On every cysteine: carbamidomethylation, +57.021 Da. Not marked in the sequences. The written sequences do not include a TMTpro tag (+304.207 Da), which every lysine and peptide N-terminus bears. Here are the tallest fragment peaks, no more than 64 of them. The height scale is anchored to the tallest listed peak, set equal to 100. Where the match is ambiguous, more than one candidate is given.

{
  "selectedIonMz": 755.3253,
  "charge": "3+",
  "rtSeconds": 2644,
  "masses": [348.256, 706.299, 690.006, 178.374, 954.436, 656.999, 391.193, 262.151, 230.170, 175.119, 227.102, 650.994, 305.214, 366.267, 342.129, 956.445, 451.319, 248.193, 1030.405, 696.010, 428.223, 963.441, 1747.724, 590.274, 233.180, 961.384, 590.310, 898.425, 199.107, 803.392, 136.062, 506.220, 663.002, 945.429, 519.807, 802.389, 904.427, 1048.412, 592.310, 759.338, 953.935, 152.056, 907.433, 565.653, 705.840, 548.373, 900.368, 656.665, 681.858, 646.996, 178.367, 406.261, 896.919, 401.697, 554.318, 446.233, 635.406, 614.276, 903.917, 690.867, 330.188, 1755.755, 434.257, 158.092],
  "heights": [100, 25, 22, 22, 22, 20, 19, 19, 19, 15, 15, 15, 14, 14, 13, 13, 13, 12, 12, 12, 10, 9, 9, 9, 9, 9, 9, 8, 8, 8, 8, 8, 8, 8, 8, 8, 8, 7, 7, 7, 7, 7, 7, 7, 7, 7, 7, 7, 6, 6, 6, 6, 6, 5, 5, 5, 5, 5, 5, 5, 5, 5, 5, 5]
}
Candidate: GKEDS[Phospho]AS[Phospho]DAEDESR
Certainty: near certain, 99%
Runners-up: nothing close
Molecular formula: C72[13C]14H142N20[15N]4O42P2; Calculated mass: 2262.9540 Da; Precursor error: +0.0 ppm; Matched intensity: 18%; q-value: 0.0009; Source protein: Cell division cycle-associated 7-like protein (Cdca7l, Q922M5); Residues: 179-192; Species: Mus musculus; Observed mass: 2262.954 Da; Order not shown by the fragments: G1-D4, S5-D8, A9-E10
Annotation:
mz,ion
158.092,y1-NH3
175.119,y1
262.151,y2
305.214,intact tag
391.193,y3
506.220,y4
519.807,b4²⁺
554.318,b5-H3PO4²⁺
706.299,y6
961.384,y9-H3PO4

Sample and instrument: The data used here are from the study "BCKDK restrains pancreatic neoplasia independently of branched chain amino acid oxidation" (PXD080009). Organism(s): Mus musculus. Conditions of this sample: material: pancreas tissue; extract: phosphopeptide enrichment (Fe-NTA). The protein sample was treated with trypsin for digestion. For these measurements the instrument was Orbitrap Fusion Lumos and fragmentation was done by HCD.